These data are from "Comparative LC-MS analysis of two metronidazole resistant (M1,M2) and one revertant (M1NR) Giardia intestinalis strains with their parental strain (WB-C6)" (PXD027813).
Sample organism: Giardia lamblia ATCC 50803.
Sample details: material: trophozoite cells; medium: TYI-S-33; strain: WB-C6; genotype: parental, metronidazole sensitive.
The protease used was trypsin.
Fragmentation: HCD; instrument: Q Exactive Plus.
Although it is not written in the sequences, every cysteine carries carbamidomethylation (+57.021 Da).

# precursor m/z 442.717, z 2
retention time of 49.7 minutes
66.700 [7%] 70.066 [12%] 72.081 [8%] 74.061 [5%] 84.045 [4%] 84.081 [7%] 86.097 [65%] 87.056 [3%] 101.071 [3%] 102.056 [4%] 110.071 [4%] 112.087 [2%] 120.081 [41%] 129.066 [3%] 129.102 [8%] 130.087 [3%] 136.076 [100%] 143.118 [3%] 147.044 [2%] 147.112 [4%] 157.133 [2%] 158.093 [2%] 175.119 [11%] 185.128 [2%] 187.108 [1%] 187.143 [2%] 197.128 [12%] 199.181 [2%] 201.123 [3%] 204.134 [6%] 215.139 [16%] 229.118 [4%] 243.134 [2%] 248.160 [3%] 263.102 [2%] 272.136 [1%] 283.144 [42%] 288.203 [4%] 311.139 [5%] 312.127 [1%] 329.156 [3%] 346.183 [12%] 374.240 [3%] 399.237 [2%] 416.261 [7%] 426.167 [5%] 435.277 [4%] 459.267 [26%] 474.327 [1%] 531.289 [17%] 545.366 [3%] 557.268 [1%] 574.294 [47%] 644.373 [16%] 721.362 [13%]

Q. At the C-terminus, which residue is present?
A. The residue is arginine (R).

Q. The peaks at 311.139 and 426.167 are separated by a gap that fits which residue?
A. The gap is 115.028, which matches aspartate (D), residue mass 115.027.

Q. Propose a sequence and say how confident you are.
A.
1. YFDLGNR: 99%

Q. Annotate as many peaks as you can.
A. {"86.097": "immonium L/I", "87.056": "immonium N", "112.087": "immonium R-NH3", "120.081": "immonium F", "136.076": "immonium Y", "158.093": "y1-NH3", "175.119": "y1", "201.123": "DL-CO internal", "229.118": "DL internal", "263.102": "FD internal", "272.136": "y2-NH3", "283.144": "a2", "311.139": "b2", "329.156": "y3-NH3", "346.183": "y3", "426.167": "b3", "459.267": "y4", "557.268": "y5-NH3", "574.294": "y5", "721.362": "y6"}

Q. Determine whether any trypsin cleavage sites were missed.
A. Missed cleavages: none.

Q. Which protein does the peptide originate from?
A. Ribosomal protein L10 (GL50803_0010428, A8BM86, Giardia intestinalis), residues 33 to 39.